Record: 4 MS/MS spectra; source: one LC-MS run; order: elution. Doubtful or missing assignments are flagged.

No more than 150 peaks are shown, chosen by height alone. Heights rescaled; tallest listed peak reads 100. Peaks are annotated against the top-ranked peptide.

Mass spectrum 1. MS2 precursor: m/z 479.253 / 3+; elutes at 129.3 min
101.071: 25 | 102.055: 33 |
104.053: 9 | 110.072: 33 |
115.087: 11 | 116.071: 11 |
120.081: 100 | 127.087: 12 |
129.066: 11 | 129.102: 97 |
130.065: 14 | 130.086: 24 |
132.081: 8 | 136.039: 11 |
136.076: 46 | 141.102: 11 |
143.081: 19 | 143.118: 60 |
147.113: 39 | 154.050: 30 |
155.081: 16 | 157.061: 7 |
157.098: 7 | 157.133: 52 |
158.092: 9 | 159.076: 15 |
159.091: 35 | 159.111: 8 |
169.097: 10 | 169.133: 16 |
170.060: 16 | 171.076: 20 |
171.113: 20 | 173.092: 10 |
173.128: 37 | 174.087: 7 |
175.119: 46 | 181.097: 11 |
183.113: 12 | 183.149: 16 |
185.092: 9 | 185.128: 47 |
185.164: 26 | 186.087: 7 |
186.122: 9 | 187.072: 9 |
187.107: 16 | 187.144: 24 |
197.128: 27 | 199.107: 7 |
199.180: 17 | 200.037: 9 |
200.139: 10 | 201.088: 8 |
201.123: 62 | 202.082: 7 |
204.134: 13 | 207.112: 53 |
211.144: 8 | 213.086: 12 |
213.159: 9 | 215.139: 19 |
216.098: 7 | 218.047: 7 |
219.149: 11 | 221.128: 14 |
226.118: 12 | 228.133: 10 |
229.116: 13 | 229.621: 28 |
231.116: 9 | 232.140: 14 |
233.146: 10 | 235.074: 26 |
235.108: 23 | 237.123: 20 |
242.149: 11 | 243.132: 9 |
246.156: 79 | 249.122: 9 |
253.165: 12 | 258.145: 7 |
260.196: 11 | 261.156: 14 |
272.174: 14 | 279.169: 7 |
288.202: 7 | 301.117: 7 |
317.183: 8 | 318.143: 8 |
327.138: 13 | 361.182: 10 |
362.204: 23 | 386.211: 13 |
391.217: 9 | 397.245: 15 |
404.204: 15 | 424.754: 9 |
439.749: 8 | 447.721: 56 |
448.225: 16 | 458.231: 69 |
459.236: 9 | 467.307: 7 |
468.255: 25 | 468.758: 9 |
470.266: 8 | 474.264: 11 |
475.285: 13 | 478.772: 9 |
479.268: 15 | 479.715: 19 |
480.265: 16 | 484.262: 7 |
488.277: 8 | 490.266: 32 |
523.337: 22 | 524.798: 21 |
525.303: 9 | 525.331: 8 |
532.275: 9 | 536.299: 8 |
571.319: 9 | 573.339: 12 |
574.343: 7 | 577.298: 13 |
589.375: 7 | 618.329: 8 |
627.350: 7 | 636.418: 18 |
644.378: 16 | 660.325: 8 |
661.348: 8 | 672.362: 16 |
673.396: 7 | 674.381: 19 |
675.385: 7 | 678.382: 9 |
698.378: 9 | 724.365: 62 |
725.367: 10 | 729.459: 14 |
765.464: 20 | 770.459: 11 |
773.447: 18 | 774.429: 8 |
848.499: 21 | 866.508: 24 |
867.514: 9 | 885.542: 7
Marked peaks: y1 +R (175.119) | y2 +G (232.140) | y3 +E (361.182) | y3^2 (181.097) | y4 +L (474.264) | y5 +V (573.339) | y6 +A (644.378) | y7^2 +H (391.217) | y8^2 +P (439.749) | y9^2 +G (468.255) | y10^2 +I (524.798) | y12^2 +SW (661.348) | b2 +NS (202.082) | y1-NH3 (158.092) | y6-NH3 (627.350) | a2 (174.087) | Imm-E (102.055) | Imm-H (110.072) | Imm-W (159.091) | y9^2 isotope (468.758) | y10^2 isotope (525.303) | y5 isotope (574.343)
Best candidate: NSWIGPHAVLEGR (0.90)
Elemental formula: C64H98N20O18
Stretches of unproven order: none

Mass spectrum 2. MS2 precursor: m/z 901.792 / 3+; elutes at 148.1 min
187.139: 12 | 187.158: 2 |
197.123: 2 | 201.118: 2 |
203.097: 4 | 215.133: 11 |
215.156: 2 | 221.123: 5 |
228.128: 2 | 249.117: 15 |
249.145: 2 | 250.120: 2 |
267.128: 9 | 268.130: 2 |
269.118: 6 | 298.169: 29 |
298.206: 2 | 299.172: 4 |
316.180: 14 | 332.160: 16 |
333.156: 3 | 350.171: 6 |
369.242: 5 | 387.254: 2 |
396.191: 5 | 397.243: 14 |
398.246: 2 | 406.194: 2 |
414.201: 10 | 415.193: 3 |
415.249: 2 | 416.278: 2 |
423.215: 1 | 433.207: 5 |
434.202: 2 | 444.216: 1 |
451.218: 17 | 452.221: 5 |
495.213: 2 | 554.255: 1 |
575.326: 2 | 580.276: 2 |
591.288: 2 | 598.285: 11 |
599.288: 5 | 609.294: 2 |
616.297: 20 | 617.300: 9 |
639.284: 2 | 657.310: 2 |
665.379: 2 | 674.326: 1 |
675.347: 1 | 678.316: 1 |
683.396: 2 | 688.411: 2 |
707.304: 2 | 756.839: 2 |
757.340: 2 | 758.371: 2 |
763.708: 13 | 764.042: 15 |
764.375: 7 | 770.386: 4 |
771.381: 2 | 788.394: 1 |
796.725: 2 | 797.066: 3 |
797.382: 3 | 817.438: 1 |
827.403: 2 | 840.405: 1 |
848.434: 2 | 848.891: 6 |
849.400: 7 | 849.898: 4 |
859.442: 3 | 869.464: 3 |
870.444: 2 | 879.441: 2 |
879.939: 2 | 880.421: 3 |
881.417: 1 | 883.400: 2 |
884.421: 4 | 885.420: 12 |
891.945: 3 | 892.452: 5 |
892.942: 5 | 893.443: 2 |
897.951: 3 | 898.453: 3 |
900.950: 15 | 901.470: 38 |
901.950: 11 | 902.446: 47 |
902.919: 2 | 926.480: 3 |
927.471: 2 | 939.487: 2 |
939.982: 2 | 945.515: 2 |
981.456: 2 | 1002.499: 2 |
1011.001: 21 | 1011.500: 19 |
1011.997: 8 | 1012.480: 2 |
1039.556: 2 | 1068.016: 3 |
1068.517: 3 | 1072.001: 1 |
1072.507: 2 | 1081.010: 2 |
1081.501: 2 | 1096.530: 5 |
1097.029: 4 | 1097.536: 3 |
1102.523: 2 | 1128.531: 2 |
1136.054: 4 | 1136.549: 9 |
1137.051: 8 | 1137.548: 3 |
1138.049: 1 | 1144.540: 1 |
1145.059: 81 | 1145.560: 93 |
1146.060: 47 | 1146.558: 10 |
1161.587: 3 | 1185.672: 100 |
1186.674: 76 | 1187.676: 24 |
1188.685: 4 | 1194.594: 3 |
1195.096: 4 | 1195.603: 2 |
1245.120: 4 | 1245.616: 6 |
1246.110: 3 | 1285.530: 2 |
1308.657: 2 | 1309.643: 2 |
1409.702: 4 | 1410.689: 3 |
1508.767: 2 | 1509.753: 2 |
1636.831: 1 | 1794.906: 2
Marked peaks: y5 (575.326) | y6 +I (688.411) | y8 +QE (945.515) | y10 +SE (1161.587) | y11 +F (1308.657) | y12 +T (1409.702) | y13 +V (1508.767) | y14 +Q (1636.831) | y16 +GT (1794.906) | y16^2 (897.951) | y18^2 +PE (1011.001) | y19^2 +N (1068.016) | y20^2 +G (1096.530) | y21^2 +P (1145.059) | y22^2 +V (1194.594) | y23^2 +T (1245.120) | y18-NH3^2 (1002.499) | y21-H2O^2 (1136.054) | y21-NH3^2 (1136.549) | b4-H2O (397.243) | b9-NH3 (892.452) | b4-H2O isotope (398.246) | y16^2 isotope (898.453) | y18^2 isotope (1011.500) | y18^2 2nd isotope (1011.997) | y19^2 isotope (1068.517) | y20^2 isotope (1097.029) | y20^2 2nd isotope (1097.536) | y21-NH3^2 isotope (1137.051) | y21-NH3^2 2nd isotope (1137.548) | y21-NH3^2 3rd isotope (1138.049) | y21^2 isotope (1145.560) | y21^2 2nd isotope (1146.060) | y21^2 3rd isotope (1146.558) | y22^2 isotope (1195.096) | y22^2 2nd isotope (1195.603) | y23^2 isotope (1245.616) | y23^2 2nd isotope (1246.110)
Best candidate: TLTVPGNPEGTQVTFSEQEINTGRK (0.99)
Elemental formula: C115H187N33O42
Stretches of unproven order: T1-L2, P8-E9, G10-T11, S16-E17, Q18-E19, N21-K25

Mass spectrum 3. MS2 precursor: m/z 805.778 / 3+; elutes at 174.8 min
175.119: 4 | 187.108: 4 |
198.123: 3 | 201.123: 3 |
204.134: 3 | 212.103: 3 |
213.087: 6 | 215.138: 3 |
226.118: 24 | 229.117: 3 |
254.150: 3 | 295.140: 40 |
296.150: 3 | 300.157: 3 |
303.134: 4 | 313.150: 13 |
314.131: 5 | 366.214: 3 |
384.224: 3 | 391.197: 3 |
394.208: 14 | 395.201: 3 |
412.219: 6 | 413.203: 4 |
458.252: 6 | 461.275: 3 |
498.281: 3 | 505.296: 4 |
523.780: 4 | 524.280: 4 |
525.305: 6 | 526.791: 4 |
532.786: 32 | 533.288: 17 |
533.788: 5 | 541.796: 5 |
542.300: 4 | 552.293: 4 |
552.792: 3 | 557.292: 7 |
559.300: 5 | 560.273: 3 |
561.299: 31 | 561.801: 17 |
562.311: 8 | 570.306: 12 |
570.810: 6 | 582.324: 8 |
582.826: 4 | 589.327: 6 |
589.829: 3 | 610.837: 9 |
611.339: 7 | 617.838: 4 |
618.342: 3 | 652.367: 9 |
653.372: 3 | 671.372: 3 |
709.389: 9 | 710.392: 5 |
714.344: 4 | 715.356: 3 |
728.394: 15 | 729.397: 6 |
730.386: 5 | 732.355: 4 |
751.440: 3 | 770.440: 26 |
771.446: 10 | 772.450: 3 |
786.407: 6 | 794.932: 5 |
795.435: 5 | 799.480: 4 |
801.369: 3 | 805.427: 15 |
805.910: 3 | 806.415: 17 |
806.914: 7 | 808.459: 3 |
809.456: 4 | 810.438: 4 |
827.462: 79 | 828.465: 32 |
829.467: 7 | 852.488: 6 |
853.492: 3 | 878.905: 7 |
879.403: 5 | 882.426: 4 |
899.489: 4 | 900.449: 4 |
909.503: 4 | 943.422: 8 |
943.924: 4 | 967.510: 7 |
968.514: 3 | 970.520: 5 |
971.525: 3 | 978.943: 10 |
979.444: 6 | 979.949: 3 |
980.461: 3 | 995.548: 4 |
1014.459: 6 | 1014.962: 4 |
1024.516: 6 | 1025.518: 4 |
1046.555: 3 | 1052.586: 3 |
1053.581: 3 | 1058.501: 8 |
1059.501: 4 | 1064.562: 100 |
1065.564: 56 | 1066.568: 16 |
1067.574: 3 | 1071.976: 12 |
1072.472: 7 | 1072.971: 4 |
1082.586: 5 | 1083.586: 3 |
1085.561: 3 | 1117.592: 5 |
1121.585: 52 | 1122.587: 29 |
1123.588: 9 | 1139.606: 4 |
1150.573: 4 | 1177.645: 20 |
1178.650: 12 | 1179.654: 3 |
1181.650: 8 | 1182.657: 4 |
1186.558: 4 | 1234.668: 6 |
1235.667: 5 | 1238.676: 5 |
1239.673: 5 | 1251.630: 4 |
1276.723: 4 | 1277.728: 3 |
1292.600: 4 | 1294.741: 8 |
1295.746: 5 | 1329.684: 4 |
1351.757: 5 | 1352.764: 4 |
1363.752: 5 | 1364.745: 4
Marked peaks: nothing assigned
Best candidate: unidentified

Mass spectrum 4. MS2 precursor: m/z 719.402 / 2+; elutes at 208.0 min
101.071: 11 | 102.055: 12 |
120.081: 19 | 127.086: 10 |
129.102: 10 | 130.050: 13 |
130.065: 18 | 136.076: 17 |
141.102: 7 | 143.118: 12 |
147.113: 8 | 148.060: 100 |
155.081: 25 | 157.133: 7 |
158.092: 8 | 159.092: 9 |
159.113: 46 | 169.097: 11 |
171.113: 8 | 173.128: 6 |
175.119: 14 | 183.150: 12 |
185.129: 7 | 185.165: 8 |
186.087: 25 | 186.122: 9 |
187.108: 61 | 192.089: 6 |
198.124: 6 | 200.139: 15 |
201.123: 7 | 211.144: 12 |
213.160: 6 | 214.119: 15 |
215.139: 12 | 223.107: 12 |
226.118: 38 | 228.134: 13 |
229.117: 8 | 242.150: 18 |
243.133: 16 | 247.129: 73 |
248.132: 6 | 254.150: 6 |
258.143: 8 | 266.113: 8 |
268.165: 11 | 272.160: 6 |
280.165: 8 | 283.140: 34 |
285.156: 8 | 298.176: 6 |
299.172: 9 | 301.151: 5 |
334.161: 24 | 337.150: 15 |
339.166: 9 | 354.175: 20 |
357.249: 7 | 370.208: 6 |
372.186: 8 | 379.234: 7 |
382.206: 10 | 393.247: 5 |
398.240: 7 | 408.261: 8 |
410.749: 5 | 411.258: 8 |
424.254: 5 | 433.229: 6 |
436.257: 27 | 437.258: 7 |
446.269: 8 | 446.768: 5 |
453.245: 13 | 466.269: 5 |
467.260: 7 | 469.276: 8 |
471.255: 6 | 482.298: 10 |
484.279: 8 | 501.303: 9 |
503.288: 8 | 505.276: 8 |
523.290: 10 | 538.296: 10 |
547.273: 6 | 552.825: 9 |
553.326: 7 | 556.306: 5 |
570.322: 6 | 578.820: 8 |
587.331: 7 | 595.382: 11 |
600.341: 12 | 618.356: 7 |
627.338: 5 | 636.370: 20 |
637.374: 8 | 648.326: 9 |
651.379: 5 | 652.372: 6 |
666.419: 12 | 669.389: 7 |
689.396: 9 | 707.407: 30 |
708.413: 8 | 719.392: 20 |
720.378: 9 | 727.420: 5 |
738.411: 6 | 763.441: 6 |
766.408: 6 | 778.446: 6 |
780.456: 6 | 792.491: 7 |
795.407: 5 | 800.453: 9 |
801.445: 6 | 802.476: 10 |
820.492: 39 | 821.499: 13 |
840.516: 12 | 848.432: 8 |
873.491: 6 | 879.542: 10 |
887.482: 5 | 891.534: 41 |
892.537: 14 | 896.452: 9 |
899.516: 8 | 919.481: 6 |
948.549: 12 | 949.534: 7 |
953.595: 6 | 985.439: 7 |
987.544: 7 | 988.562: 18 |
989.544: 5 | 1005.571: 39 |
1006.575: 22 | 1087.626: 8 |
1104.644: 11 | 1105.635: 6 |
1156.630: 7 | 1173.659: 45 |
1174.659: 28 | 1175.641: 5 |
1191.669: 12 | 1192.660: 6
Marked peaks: y1 +E (148.060) | y2 +V (247.129) | y3 +S (334.161) | y4 +V (433.229) | y5 +N (547.273) | b2 +GP (155.081) | b3 +A (226.118) | b5 +PL (436.257) | b6 +S (523.290) | b7 +L (636.370) | b8 +A (707.407) | b9 +L (820.492) | b10 +A (891.534) | b11 +N (1005.571) | b12 +V (1104.644) | b13 +S (1191.669) | y1-H2O (130.050) | y2-H2O (229.117) | b6-H2O (505.276) | b7-H2O (618.356) | b8-H2O (689.396) | b9-H2O (802.476) | b13-H2O (1173.659) | a2 (127.086) | a3 (198.124) | a5 (408.261) | internal-PA-CO (141.102) | internal-LA-CO (157.133) | internal-AN-CO (158.092) | internal-VS-CO (159.113) | internal-PA (169.097) | internal-LS-CO (173.128) | internal-PL-CO (183.150) | internal-LA (185.129) | internal-AN (186.087) | internal-NV-CO (186.122) | internal-VS (187.108) | internal-LS (201.123) | internal-PL (211.144) | internal-NV (214.119) | internal-SLA-H2O (254.150) | internal-SLA (272.160) | internal-PLS-H2O (280.165) | internal-NVS-H2O (283.140) | internal-ANV (285.156) | internal-PLS (298.176) | internal-LAN (299.172) | internal-NVS (301.151) | internal-ALAN (370.208) | internal-ANVS (372.186) | internal-PAPL (379.234) | internal-LANV (398.240) | internal-PLSL (411.258) | internal-PAPLS (466.269) | internal-PLSLA (482.298) | internal-PLSLAL (595.382) | Imm-E (102.055) | y2 isotope (248.132) | b5 isotope (437.258) | b7 isotope (637.374) | b8 isotope (708.413) | b9 isotope (821.499) | b10 isotope (892.537) | b11 isotope (1006.575) | b13-H2O isotope (1174.659)
Best candidate: GPAPLSLALANVSVE (0.98)
Elemental formula: C64H108N16O21
Stretches of unproven order: G1-P2, P4-L5

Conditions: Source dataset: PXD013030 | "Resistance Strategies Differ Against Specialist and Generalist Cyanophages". Experimental condition: organism: Synechococcus; treatment: cyanophage infection. Digested with trypsin. Spectra were recorded on Q Exactive using HCD fragmentation.